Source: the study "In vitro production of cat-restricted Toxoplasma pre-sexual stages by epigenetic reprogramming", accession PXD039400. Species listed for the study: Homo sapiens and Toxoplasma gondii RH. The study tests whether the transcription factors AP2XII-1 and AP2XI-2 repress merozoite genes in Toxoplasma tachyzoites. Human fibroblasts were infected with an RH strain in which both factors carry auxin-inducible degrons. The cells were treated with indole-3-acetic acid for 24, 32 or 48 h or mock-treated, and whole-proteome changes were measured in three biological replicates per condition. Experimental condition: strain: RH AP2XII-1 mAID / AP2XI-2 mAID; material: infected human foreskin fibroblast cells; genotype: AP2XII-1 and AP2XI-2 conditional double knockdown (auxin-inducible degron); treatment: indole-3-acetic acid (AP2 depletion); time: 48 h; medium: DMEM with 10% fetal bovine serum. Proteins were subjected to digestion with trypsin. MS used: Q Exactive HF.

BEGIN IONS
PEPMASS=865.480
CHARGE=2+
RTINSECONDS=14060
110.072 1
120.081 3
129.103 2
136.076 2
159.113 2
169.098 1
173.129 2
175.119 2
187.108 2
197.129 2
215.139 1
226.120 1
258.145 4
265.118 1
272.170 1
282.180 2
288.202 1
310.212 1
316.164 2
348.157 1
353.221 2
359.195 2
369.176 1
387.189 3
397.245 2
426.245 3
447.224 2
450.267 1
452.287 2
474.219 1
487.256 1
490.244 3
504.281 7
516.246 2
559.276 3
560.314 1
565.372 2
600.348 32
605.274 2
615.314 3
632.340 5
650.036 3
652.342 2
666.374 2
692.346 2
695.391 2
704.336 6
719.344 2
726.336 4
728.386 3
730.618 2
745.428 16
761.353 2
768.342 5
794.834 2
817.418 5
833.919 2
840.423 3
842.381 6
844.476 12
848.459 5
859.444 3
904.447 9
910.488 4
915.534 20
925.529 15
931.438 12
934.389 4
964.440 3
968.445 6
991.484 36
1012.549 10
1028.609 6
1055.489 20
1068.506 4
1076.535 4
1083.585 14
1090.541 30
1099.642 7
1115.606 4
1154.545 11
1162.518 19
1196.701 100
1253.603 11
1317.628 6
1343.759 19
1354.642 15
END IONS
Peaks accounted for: [(120.081, "imm(F)"), (129.103, "y1-H2O"), (159.113, "a2"), (169.098, "b2-H2O"), (187.108, "b2"), (258.145, "b3"), (282.180, "int PAL"), (316.164, "int FPA"), (348.157, "int AEF"), (353.221, "int PALA"), (359.195, "a4"), (369.176, "b4-H2O"), (387.189, "b4"), (447.224, "int VAEF"), (452.287, "int PALAV"), (487.256, "y5-NH3"), (504.281, "y5"), (516.246, "b5-H2O"), (565.372, "int PALAVL"), (615.314, "y6-NH3"), (632.340, "y6"), (728.386, "y7-NH3"), (745.428, "y7"), (844.476, "y8"), (915.534, "y9"), (1028.609, "y10"), (1099.642, "y11"), (1196.701, "y12"), (1343.759, "y13")]
Peptide call: SVAEFPALAVLQSGNVK (confident)
Modified residues: none
Monoisotopic mass: 1728.9410 Da
Cleavages seen: 11 of 16
Residues the ladder does not order: S1-V2, S13-K17